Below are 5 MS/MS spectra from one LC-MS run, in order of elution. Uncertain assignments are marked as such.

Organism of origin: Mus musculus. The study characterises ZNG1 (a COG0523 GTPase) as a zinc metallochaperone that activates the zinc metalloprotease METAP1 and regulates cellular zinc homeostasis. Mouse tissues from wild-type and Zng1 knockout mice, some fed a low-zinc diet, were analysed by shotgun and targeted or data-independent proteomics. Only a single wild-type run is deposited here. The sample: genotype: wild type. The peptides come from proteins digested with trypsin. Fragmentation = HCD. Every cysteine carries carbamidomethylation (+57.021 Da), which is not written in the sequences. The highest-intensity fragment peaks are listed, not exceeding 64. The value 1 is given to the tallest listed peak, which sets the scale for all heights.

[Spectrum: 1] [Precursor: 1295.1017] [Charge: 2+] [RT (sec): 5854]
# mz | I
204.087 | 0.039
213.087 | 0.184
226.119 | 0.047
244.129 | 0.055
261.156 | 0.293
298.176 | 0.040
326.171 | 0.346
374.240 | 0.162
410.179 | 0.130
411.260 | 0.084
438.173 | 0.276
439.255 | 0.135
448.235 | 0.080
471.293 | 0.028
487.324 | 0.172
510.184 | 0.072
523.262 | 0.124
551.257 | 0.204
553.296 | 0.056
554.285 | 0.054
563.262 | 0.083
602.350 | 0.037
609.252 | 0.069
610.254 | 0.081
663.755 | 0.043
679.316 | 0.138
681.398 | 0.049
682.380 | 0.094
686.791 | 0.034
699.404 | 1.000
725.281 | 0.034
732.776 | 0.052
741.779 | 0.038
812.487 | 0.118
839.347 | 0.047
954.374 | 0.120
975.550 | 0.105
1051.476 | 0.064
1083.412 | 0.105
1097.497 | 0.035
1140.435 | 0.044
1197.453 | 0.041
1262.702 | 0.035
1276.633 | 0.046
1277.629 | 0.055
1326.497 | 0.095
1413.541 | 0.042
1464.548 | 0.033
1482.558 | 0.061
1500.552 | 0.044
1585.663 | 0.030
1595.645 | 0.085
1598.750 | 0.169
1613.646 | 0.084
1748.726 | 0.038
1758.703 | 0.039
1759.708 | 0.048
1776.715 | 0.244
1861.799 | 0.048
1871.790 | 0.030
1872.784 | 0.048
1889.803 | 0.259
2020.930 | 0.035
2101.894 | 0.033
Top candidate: ANDHIQCDEGGESSIYIPDIINK picked at isotope +1 - confident, 99%
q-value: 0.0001 | Protein: Paternally-expressed gene 3 protein (Peg3, Q3URU2) | Species: Mus musculus | Order taken from the database: A1-H4, S14-I15, N22-K23
Annotated peaks: 261.156 [y2], 374.240 [y3], 487.324 [y4], 602.350 [y5], 699.404 [y6], 812.487 [y7], 975.550 [y8], 1262.702 [y11], 438.173 [b4], 551.257 [b5], 679.316 [b6], 839.347 [b7], 954.374 [b8], 1083.412 [b9], 1140.435 [b10], 1197.453 [b11], 1326.497 [b12], 663.755 [b12(2+)], 1413.541 [b13], 1613.646 [b15], 1776.715 [b16], 1889.803 [b17], 2101.894 [b19], 244.129 [y2-NH3], 681.398 [y6-H2O], 682.380 [y6-NH3], 2020.930 [y18-NH3], 1482.558 [b14-H2O], 741.779 [b14-H2O(2+)], 1595.645 [b15-H2O], 1758.703 [b16-H2O], 1871.790 [b17-H2O], 1872.784 [b17-NH3], 410.179 [a4], 523.262 [a5], 1585.663 [a15], 1748.726 [a16], 1861.799 [a17], 213.087 [int(PD)], 326.171 [int(IPD)], 439.255 [int(IPDI)], 553.296 [int(PDIIN)], 1759.708 [b16-H2O iso1]

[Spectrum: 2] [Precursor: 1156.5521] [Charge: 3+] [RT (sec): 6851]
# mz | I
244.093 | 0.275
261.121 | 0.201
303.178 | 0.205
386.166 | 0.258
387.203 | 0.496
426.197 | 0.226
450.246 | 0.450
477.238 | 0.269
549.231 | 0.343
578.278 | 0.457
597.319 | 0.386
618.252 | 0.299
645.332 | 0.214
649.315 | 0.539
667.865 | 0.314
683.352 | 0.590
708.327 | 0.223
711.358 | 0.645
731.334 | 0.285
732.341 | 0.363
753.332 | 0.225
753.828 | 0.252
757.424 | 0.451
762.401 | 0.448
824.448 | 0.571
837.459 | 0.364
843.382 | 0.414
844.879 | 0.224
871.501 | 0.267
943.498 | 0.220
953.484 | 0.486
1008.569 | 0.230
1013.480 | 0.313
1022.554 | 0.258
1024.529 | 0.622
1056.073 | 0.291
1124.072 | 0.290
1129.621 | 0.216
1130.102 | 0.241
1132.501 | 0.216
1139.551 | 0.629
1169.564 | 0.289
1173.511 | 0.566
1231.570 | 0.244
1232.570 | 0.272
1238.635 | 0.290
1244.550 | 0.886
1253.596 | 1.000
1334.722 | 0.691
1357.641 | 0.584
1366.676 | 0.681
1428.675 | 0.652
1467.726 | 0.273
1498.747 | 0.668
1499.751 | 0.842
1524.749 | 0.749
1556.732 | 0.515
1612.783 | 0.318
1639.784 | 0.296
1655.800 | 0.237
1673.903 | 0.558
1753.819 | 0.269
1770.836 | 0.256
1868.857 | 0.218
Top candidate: SDSESSMEQVEFPKPDPLEPTQHLLNQLDR picked at isotope +1 - fairly confident, 90%
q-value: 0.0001 | Protein: Interferon regulatory factor 9 (Irf9, Q61179) | Species: Mus musculus | Order taken from the database: S1-E4, S5-E11, P13-K14, P15-D16, P17-E19, P20-Q22, N26-R30
Annotated peaks: 645.332 [y5], 871.501 [y7], 1008.569 [y8], 1334.722 [y11], 667.865 [y11(2+)], 1673.903 [y14], 837.459 [y14(2+)], 943.498 [y16(2+)], 1056.073 [y18(2+)], 1129.621 [y19(2+)], 1524.749 [y26(2+)]

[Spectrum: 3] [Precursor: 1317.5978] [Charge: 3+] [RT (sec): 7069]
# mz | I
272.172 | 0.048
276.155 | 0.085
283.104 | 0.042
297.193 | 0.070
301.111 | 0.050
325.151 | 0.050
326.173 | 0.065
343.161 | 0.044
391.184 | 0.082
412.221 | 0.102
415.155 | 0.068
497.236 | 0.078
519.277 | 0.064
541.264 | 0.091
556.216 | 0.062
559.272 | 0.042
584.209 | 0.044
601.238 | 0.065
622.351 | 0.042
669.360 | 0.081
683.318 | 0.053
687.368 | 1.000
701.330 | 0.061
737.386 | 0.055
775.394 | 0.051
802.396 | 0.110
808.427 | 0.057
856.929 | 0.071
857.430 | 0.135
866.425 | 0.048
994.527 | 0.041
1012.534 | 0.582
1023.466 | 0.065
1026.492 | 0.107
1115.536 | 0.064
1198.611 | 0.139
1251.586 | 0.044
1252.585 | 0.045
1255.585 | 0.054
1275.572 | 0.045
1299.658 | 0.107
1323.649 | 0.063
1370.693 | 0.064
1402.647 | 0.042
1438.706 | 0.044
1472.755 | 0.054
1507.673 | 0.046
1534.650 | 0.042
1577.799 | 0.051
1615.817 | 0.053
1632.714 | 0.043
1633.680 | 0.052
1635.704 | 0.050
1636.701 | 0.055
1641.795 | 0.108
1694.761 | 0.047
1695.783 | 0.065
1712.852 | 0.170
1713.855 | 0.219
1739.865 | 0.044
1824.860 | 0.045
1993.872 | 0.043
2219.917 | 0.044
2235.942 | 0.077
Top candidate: DGQNWTSLYTHVDDCSLNEPGSTATWPLDPAKDEK picked at isotope +3 - fairly confident, 90%
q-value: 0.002 | Protein: E3 ubiquitin-protein ligase HECTD1 (Hectd1, Q69ZR2) | Species: Mus musculus | Order taken from the database: D1-Q3, T6-V12, C15-E19, G21-T23, P27-L28, P30-A31, E34-K35
Annotated peaks: 276.155 [y2], 391.184 [y3], 519.277 [y4], 687.368 [y6], 802.396 [y7], 1012.534 [y9], 1198.611 [y10], 1299.658 [y11], 1370.693 [y12], 1615.817 [y15], 1712.852 [y16], 856.929 [y16(2+)], 301.111 [b3], 415.155 [b4], 601.238 [b5], 1402.647 [b12], 1632.714 [b14], 2235.942 [b19], 669.360 [y6-H2O], 994.527 [y9-H2O], 1824.860 [y17-NH3], 1026.492 [y19-NH3(2+)], 283.104 [b3-H2O], 584.209 [b5-NH3], 297.193 [int(PAK)], 326.173 [int(PLD)], 343.161 [int(PGST)], 412.221 [int(DPAK)], 541.264 [int(PAKDE)], 857.430 [y16(2+) iso1], 1713.855 [y16 iso1]

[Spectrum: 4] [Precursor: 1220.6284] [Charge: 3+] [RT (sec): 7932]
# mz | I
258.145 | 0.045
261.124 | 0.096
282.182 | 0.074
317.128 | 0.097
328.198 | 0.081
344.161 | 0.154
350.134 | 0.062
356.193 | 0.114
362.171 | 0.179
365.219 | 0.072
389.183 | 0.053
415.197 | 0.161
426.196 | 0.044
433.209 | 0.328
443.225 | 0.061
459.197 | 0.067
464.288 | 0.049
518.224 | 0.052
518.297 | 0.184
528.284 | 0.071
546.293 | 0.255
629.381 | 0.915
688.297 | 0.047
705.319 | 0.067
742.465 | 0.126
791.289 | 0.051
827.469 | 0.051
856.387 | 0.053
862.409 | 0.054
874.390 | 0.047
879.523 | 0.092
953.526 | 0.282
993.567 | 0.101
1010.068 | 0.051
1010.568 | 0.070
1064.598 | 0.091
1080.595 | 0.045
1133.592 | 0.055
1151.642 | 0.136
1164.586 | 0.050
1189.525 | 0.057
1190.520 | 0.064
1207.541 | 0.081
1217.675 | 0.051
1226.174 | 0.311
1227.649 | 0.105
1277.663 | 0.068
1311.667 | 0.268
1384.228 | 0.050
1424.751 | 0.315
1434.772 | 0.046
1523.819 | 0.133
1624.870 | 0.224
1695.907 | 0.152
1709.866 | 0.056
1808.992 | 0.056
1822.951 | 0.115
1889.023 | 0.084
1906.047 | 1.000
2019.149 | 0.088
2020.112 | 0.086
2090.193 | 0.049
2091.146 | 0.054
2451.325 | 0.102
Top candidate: NAGISFDSVCGVPYTALPLATVICSANHIPMLIR picked at isotope +2 - confident, 99%
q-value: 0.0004 | Protein: Uridine 5'-monophosphate synthase (Umps, P13439) | Species: Mus musculus | Order taken from the database: N1-I4, F6-D7, S8-V9, C10-V12, P13-A16, P30-R34
Annotated peaks: 629.381 [y5], 742.465 [y6], 879.523 [y7], 993.567 [y8], 1064.598 [y9], 1151.642 [y10], 1311.667 [y11], 1424.751 [y12], 1523.819 [y13], 1624.870 [y14], 1695.907 [y15], 1808.992 [y16], 1906.047 [y17], 953.526 [y17(2+)], 1010.068 [y18(2+)], 2451.325 [y22], 1226.174 [y22(2+)], 1384.228 [y25(2+)], 356.193 [b4], 443.225 [b5], 705.319 [b7], 1207.541 [b12], 1889.023 [y17-NH3], 426.196 [b5-NH3], 688.297 [b7-NH3], 874.390 [b9-NH3], 1189.525 [b12-H2O], 1190.520 [b12-NH3], 328.198 [a4], 258.145 [int(GIS)], 261.124 [int(PY)], 282.182 [int(ALP)], 317.128 [int(VCG)], 344.161 [int(PYT-H2O)], 350.134 [int(SFD)], 362.171 [int(PYT)], 433.209 [int(PYTA)], 546.293 [int(PYTAL)], 1010.568 [y18(2+) iso1]

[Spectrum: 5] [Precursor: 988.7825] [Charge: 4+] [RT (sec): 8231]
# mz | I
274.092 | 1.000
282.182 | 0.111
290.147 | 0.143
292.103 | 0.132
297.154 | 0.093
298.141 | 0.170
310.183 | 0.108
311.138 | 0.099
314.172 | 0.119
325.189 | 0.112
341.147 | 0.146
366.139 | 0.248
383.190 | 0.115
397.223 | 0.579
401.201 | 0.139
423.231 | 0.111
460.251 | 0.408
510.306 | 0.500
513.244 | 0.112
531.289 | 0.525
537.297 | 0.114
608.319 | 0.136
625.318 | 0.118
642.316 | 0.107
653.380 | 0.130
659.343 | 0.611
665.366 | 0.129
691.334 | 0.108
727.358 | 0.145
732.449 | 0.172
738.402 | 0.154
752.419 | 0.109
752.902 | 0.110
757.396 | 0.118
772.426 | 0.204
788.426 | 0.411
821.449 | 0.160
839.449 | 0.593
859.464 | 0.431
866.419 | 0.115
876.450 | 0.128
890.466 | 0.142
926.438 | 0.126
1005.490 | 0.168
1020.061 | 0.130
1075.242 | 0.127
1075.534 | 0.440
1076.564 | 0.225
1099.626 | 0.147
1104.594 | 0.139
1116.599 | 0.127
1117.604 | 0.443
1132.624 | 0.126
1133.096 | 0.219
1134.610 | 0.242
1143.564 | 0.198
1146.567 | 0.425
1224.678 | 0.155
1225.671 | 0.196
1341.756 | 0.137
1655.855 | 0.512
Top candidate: IPWLPMTPPTIQQALSIISAHPEAVLASESIQAAVDR picked at isotope +1 - leaning, 80%; else IPWLPMTPPTIQ[+0.9840]QALSIISAHPEAVLASESIQAAVDR - doubtful, 5%; else IPWLPMTPPTIQQ[+0.9840]ALSIISAHPEAVLASESIQAAVDR - doubtful, 5%
Protein: Protein ecdysoneless homolog (Ecd, Q9CS74) | Species: Mus musculus
Annotated peaks for the first candidate: 290.147 [y2], 460.251 [y4], 531.289 [y5], 659.343 [y6], 772.426 [y7], 859.464 [y8], 1075.534 [y10], 1146.567 [y11], 1655.855 [y16], 397.223 [b3], 510.306 [b4], 738.402 [b6], 839.449 [b7], 1134.610 [b10], 642.316 [y6-NH3], 821.449 [b7-H2O], 1116.599 [b10-H2O], 298.141 [int(PEA)], 401.201 [int(LASE)], 625.318 [int(PWLPM)], 665.366 [int(PPTIQQ)], 1117.604 [b10-H2O iso1]